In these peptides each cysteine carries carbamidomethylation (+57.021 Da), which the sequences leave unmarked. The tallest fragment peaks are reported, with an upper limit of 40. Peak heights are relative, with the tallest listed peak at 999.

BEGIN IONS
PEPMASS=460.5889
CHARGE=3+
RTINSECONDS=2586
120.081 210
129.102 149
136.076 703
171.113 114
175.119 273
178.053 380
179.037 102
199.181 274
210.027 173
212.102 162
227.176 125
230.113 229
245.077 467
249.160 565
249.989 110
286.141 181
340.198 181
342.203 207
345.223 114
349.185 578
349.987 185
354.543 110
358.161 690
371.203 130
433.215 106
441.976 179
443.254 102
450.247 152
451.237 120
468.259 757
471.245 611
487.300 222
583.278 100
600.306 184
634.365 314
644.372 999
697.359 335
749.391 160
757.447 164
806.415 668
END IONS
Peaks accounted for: 230.11 y2 +PN, 600.31 y5 +NKQ, 697.36 y6 +P, 349.19 y6^2, 227.18 b2 +LI, 342.20 b3 +D, 471.25 b4 +E, 212.10 y2-H2O, 468.26 y4-H2O, 583.28 y5-NH3, 199.18 a2, 340.20 int(PNK), 358.16 int(IDE), 371.20 int(NKQ)
Shortlist:
1. LIDELVPNKQPN (confidence 99%)
Modified residues: none | Molecular formula: C61H102N16O20 | Theoretical neutral mass: 1378.7456 Da | Error: -0.5 ppm | Bond coverage: 6 of 11 | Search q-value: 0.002 | Measured neutral mass: 1378.745 Da | Termini: one end was not made by the enzyme

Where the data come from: The proteins were cleaved with trypsin. Acquired on Q Exactive with HCD.